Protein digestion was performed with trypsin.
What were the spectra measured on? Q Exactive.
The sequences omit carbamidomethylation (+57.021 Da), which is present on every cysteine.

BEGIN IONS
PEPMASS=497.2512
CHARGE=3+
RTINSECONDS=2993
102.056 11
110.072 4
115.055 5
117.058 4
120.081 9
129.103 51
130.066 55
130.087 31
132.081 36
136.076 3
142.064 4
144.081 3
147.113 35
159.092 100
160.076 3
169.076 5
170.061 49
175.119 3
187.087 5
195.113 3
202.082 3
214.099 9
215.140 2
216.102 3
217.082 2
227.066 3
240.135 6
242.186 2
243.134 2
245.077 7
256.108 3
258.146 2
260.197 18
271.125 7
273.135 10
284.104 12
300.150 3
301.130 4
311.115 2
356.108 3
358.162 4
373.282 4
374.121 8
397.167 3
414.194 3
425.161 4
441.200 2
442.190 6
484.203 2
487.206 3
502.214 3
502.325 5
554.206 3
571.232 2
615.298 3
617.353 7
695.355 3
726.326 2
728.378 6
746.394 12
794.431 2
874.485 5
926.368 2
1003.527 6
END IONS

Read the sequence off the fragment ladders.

Precursor record: m/z 497.2512 | charge 3+ | neutral mass 1488.732 Da.

y ions: C-terminus first, starting mass water plus a proton (19.018):
y1 147.113: +128.095 = K
y2 260.197: +113.084 = L/I
y3 373.282: +113.085 = L/I
y4 502.325: +129.043 = E
y5 617.353: +115.028 = D
y6 746.394: +129.041 = E
y7 874.485: +128.091 = K
y8 1003.527: +129.042 = E
Step from the final y ion to the whole peptide (MH+): 486.21 = a gap (residues unknown)

b series read N-terminus first; origin at a proton (1.007):
b2 301.130: +300.123 = a gap (could be H + Y, or N + W, in either order)
b3 487.206: +186.076 = W

These steps get as far as <300.123>WEKEDELLK, leaving the gaps open. Mass does not tell L from I, so L stands for either.

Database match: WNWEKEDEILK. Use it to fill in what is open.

- WN: calculated 300.122, observed 300.123
Whole peptide: calculated 1488.725 Da, measured 1488.732.

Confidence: confident
Annotated peaks: 102.056: immonium E, 129.103: y_1-H2O, 130.087: y_1-NH3, 147.113: y_1, 159.092: immonium W, 215.140: internal EI-CO, 217.082: internal ED-CO, 227.066: internal ED-H2O, 240.135: internal EK-H2O, 242.186: y_2-H2O, 243.134: internal EI, 245.077: internal ED, 258.146: internal EK, 260.197: y_2, 273.135: a_2, 284.104: b_2-NH3, 301.130: b_2, 356.108: internal EDE-H2O, 358.162: internal DEI, 373.282: y_3, 374.121: internal EDE, 487.206: b_3, 502.214: internal EKED, 502.325: y_4, 617.353: y_5, 728.378: y_6-H2O, 746.394: y_6, 874.485: y_7, 1003.527: y_8